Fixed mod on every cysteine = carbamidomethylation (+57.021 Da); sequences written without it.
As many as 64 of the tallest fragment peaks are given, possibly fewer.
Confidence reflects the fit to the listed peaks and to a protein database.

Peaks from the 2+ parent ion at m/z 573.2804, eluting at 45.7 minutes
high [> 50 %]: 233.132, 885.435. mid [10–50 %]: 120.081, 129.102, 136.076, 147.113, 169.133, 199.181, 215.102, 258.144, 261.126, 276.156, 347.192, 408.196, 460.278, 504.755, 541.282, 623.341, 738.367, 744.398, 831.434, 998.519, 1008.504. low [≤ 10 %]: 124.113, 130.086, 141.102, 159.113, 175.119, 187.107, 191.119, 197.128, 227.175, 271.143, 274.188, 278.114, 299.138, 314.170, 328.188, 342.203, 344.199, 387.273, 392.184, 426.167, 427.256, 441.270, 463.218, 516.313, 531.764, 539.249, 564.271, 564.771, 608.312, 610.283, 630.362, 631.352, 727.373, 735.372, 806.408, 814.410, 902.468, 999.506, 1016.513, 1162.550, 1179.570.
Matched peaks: 147.113 -> y1 +K; 276.156 -> y2 +E; 347.192 -> y3 +A; 460.278 -> y4 +L; 623.341 -> y5 +Y; 738.367 -> y6 +D; 885.435 -> y7 +F; 998.519 -> y8 +L; 261.126 -> b2 +M[Oxidation]L; 408.196 -> b3 +F; 129.102 -> y1-H2O; 130.086 -> y1-NH3; 258.144 -> y2-H2O; 197.128 -> b2-CH4SO; 344.199 -> b3-CH4SO; 735.372 -> b6-CH4SO; 806.408 -> b7-CH4SO; 233.132 -> a2; 541.282 -> precursor-CH4SO(2+); 564.271 -> precursor-H2O(2+); 564.771 -> precursor-NH3(2+); 314.170 -> int. LAE; 392.184 -> int. DYL; 426.167 -> int. FDY; 463.218 -> int. DYLA; 539.249 -> int. LFDY; 120.081 -> immonium F; 136.076 -> immonium Y
Best candidate: M[Oxidation]LFDYLAEK [firm]
Mods: oxidation on M1
Calculated monoisotopic mass: 1144.5474 Da
Backbone bonds with an ion: 8 of 8
Observed mass: 1144.546 Da
Residues whose order the peaks leave open: none

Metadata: The sample material stems from Scophthalmus maximus. Recorded for this sample: material: liver lipid droplets; time: 48 hours post-injection; treatment: PBS injection (control). Enzyme used for proteolysis: trypsin. Which instrument and fragmentation? Q Exactive HF and HCD.